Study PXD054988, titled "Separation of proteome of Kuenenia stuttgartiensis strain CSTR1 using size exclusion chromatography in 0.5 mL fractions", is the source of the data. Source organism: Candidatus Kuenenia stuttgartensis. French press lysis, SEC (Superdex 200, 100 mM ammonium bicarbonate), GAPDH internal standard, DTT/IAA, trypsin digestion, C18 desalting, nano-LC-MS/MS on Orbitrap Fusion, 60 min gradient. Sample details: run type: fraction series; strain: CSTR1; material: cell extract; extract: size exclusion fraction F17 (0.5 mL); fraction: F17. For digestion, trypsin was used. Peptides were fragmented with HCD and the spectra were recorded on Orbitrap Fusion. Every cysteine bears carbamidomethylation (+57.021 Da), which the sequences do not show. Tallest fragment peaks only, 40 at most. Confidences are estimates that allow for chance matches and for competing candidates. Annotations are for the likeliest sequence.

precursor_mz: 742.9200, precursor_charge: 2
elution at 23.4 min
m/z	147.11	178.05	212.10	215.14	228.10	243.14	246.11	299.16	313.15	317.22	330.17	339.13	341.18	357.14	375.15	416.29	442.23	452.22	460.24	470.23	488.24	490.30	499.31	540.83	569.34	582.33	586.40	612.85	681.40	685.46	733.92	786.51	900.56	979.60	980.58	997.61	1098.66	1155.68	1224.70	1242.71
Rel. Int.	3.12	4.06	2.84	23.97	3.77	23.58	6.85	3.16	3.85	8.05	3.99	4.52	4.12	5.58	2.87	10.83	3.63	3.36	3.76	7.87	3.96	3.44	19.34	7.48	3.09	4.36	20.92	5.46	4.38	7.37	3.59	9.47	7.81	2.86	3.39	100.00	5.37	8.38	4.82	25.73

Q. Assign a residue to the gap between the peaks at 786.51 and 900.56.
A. Gap 114.05: asparagine (N), residue mass 114.04.

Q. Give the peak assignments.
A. y1 +K = 147.11 | y3 +GL = 317.22 | y4 +V = 416.29 | y6 +GI = 586.40 | y7 +V = 685.46 | y8 +T = 786.51 | y9 +N = 900.56 | y10 +P = 997.61 | y10 2+ = 499.31 | y11 +T = 1098.66 | y12 +G = 1155.68 | y13 +S = 1242.71 | b2 +LE = 243.14 | b3 +S = 330.17 | b5 +GT = 488.24 | y10-H2O = 979.60 | y10-NH3 = 980.58 | y10-H2O 2+ = 490.30 | y11-H2O 2+ = 540.83 | y12-H2O 2+ = 569.34 | y13-H2O = 1224.70 | y13-H2O 2+ = 612.85 | b5-H2O = 470.23 | a2 = 215.14 | a5 = 460.24 | p-H2O 2+ = 733.92 | internal PN = 212.10 | internal SGT-H2O = 228.10 | internal SGT = 246.11 | internal TPN = 313.15 | internal ESGT = 375.15 | internal PNTVGI = 582.33

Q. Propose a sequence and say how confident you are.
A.
* LESGTPNTVGIVGLK | very high